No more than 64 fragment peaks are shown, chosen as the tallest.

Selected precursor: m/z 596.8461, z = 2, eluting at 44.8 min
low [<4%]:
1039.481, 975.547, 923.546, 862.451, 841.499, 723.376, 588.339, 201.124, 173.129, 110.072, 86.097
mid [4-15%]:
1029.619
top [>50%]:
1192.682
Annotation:
723.376 y7
201.124 b2
841.499 b8
862.451 y8-NH3
975.547 y9-NH3
923.546 b9-NH3
173.129 a2
588.339 precursor-NH3²⁺
1192.682 precursor
86.097 imm L/I
Best hit: SLIRAGSRVAY
Confidence: strong
Mods: none
Molecular formula: C52H89N17O15
Calculated monoisotopic mass: 1191.6724 Da
Error: +4.4 ppm
Protein match: ATP synthase F(0) complex subunit C3, mitochondrial (ATP5MC3, P48201)
Organism: Homo sapiens
Measured neutral mass: 1191.678 Da
Order not fixed by the main ion series: S1-L2, I3-R4, A5-R8, V9-Y11

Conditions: Organism: Homo sapiens. Sample conditions: extract: MHC class I immunoprecipitated peptides. No protease was used to prepare these peptides. The experiment used orbitrap as its mass spectrometer.